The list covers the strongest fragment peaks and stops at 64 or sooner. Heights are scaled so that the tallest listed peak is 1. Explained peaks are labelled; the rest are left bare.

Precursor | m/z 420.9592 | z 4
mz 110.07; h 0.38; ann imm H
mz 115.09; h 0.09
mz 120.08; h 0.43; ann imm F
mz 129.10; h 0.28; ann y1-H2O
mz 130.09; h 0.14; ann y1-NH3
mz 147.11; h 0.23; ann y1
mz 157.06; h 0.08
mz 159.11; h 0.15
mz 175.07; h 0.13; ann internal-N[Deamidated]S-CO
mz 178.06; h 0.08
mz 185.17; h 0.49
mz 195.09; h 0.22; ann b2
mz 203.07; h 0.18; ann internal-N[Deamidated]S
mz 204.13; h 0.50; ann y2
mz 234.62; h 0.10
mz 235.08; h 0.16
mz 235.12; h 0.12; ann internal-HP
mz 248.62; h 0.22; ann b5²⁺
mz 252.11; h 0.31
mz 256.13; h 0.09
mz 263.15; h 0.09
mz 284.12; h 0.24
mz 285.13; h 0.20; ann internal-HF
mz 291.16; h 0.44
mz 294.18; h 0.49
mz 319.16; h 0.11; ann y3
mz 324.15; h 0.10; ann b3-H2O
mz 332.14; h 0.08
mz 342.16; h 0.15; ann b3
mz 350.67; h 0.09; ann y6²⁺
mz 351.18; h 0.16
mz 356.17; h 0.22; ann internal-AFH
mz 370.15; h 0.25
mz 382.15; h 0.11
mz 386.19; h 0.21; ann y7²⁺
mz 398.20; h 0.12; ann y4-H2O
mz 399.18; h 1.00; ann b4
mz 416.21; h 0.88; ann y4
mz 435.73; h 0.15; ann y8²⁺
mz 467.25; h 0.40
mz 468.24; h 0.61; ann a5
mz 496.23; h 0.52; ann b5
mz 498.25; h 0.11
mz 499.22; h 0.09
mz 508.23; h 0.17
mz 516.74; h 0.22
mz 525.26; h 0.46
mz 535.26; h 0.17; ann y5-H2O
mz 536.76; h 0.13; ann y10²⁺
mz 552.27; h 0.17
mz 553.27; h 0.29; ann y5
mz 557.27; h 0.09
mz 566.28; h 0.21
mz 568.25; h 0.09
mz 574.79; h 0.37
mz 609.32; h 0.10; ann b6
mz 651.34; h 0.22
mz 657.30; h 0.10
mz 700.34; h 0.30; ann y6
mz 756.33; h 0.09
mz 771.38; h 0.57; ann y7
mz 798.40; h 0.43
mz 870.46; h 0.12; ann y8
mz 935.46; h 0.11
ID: GHFGPIN[Deamidated]SVAFHPDGK
Match probability: 99%
Formula: C77H109N21O22
Precursor error: +1.2 ppm
Intensity explained: 57%
Backbone bonds with an ion: 13 of 15

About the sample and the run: Biological source: Homo sapiens. The sample was digested using trypsin. Fragmentation: HCD.